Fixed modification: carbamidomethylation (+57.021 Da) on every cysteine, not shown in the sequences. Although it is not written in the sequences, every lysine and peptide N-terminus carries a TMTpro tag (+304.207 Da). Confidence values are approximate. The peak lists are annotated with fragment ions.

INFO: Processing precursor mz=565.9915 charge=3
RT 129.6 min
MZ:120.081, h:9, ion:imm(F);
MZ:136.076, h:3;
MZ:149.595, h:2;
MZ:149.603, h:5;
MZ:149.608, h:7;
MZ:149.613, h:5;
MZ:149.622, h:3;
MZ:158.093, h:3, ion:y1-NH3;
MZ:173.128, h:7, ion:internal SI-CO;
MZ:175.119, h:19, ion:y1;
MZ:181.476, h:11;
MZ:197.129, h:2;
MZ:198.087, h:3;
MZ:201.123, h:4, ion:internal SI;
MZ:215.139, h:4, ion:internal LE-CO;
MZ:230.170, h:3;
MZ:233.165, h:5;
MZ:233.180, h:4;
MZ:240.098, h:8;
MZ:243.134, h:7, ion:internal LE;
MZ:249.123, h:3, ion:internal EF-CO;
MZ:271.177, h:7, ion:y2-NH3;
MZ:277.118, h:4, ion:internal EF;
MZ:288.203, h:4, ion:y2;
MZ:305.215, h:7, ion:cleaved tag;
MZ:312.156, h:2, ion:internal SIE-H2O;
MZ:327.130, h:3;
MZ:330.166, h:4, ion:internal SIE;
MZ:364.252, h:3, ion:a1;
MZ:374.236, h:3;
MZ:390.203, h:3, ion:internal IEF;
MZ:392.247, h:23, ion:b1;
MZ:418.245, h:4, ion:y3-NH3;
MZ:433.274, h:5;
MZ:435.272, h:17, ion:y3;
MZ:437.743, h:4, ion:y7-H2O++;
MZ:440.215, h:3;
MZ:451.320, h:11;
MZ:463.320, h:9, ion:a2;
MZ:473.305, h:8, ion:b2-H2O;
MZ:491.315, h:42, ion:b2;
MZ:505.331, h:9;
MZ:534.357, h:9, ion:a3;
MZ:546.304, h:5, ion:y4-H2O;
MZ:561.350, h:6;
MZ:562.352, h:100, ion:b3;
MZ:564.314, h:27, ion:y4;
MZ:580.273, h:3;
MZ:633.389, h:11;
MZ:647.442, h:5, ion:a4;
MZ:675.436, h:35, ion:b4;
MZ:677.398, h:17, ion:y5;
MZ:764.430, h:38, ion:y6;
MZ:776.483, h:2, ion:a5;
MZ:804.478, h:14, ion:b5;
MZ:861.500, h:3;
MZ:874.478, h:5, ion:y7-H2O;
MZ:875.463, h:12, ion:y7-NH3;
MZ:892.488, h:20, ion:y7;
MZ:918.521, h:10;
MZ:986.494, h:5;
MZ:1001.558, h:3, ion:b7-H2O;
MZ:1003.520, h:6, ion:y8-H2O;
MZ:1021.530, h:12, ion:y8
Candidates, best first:
  SVALEQSIEFIR | almost certain, 99%
Elemental formula: C70[13C]7H127N17[15N]2O23
Explained intensity: 79%
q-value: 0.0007
Observed mass: 1694.953 Da
Cleavage: one end was not made by the enzyme
Order taken from the database: none

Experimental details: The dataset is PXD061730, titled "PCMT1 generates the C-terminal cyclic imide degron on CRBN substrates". Species in the dataset: Homo sapiens and Mus musculus. Sample details: run type: fraction series; material: hippocampus; tmt channels: wild type and Crbn knockout mice (4 each); fraction: 4. Protein digestion was performed with trypsin. MS instrument: Orbitrap Eclipse | fragmentation: HCD.